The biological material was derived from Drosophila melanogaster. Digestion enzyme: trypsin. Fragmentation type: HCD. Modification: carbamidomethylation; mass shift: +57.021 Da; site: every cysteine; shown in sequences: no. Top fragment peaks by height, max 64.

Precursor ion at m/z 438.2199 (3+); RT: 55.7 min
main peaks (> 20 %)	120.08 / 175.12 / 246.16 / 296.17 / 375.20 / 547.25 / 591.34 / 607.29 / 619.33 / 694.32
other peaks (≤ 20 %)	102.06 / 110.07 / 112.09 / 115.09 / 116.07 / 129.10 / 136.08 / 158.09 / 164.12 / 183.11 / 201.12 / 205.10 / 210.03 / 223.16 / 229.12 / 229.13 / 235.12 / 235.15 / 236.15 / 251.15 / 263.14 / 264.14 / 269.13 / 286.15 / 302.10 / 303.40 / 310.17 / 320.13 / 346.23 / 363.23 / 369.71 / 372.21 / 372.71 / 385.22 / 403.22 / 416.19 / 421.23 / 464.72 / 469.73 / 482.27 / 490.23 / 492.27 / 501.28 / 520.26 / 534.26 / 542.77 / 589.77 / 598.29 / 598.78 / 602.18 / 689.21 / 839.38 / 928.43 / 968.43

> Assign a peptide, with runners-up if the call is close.
VERPHFGDEAR
Reliability: high

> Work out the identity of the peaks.
175.12 y1; 246.16 y2; 375.20 y3; 490.23 y4; 547.25 y5; 694.32 y6; 416.19 y7++; 928.43 y8; 464.72 y8++; 542.77 y9++; 607.29 y10++; 229.12 b2; 385.22 b3; 482.27 b4; 619.33 b5; 310.17 b5++; 469.73 b8++; 534.26 b9++; 158.09 y1-NH3; 229.13 y2-NH3; 598.29 y10-H2O++; 598.78 y10-NH3++; 201.12 a2; 591.34 a5; 205.10 FG internal; 235.12 PH internal; 286.15 ER internal; 302.10 GDE internal; 320.13 FGD internal; 102.06 immonium E; 110.07 immonium H; 112.09 immonium R-NH3; 120.08 immonium F